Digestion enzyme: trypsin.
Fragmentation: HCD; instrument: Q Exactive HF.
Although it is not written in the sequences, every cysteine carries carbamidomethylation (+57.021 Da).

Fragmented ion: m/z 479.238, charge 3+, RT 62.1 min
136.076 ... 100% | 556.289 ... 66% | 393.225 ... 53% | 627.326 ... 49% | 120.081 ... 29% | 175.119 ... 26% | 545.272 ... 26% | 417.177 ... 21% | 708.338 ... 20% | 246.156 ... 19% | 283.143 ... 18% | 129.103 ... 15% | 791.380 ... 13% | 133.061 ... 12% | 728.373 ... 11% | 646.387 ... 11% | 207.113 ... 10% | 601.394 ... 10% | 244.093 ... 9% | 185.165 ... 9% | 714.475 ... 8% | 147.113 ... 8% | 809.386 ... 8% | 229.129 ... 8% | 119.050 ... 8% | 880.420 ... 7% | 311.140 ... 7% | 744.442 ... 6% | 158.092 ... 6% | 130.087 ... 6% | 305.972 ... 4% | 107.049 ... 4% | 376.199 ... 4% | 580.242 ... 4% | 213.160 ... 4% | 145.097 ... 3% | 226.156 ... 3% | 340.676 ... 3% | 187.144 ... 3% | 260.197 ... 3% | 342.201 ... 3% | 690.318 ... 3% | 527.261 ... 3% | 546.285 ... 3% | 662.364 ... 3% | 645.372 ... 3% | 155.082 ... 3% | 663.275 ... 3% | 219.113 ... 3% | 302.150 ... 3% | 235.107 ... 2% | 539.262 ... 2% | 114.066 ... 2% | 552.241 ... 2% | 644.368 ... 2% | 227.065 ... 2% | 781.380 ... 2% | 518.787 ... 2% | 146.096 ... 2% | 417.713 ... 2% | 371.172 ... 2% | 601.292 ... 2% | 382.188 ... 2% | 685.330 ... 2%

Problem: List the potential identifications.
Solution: KPGFDYTAYFAR
Reliability: 99%

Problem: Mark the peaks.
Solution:
ion	m/z
immonium F	120.081
immonium Y	136.076
internal PG	155.082
y1-NH3	158.092
y1	175.119
b4-NH3²⁺	207.113
internal FA	219.113
b2	226.156
y2-NH3	229.129
internal AY	235.107
y2	246.156
internal YF-CO	283.143
internal PGF	302.150
internal YF	311.140
y3-NH3	376.199
y3	393.225
internal PGFD	417.177
b5-H2O	527.261
y4-NH3	539.262
b5	545.272
y4	556.289
internal PGFDY	580.242
y5	627.326
b6	708.338
y6	728.373
b7-H2O	791.380
b7	809.386
b8	880.420

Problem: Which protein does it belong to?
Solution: (R)-2-hydroxy-4-methylpentanoate CoA-transferase (hadA, Q5U921), residues 137 to 148.

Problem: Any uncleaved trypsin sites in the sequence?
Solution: No site was missed.

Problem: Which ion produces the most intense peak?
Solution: The ion immonium Y accounts for m/z 136.076: the immonium ion of tyrosine.